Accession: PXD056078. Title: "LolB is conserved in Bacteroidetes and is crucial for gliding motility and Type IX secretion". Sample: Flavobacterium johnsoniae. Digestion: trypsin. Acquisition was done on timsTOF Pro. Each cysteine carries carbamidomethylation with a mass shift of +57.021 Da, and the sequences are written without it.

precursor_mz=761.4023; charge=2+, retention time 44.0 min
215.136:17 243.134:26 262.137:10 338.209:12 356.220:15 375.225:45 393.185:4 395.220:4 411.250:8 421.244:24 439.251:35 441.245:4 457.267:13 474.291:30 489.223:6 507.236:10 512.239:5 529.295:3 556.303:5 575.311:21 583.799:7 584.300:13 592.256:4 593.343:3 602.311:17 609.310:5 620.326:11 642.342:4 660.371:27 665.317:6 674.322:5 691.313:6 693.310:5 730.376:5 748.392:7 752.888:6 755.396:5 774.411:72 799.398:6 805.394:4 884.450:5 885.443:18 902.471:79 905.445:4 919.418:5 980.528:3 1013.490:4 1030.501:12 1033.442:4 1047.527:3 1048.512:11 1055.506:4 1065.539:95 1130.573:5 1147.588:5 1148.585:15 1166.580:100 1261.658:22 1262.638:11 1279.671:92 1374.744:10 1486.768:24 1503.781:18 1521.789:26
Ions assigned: 215.136 is a(2)+, 243.134 is b(2)+, 262.137 is y(2)+, 338.209 is b(3)-H2O+, 356.220 is b(3)+, 375.225 is y(3)+, 439.251 is b(4)-H2O+, 457.267 is b(4)+, 474.291 is y(4)+, 583.799 is y(9)++, 592.256 is int. YQNW, 602.311 is b(5)-H2O+, 620.326 is b(5)+, 660.371 is y(5)+, 730.376 is b(6)-H2O+, 748.392 is b(6)+, 752.888 is prec-NH3++, 774.411 is y(6)+, 884.450 is y(7)-H2O+, 885.443 is y(7)-NH3+, 902.471 is y(7)+, 1030.501 is b(8)-H2O+, 1047.527 is y(8)-H2O+, 1048.512 is b(8)+, 1065.539 is y(8)+, 1130.573 is b(9)-NH3+, 1147.588 is b(9)+, 1148.585 is y(9)-H2O+, 1166.580 is y(9)+, 1261.658 is y(10)-H2O+, 1262.638 is y(10)-NH3+, 1279.671 is y(10)+, 1374.744 is y(11)-H2O+, 1521.789 is prec+
Assignment: ELLTYQNWVIDK [99%]
Modifications: none
Elemental formula: C71H108N16O21
Theoretical neutral mass: 1520.7875 Da
Backbone bonds with an ion: 9 of 11
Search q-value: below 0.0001
Neutral mass: 1520.790 Da
Residues the ladder does not order: E1-L2, D11-K12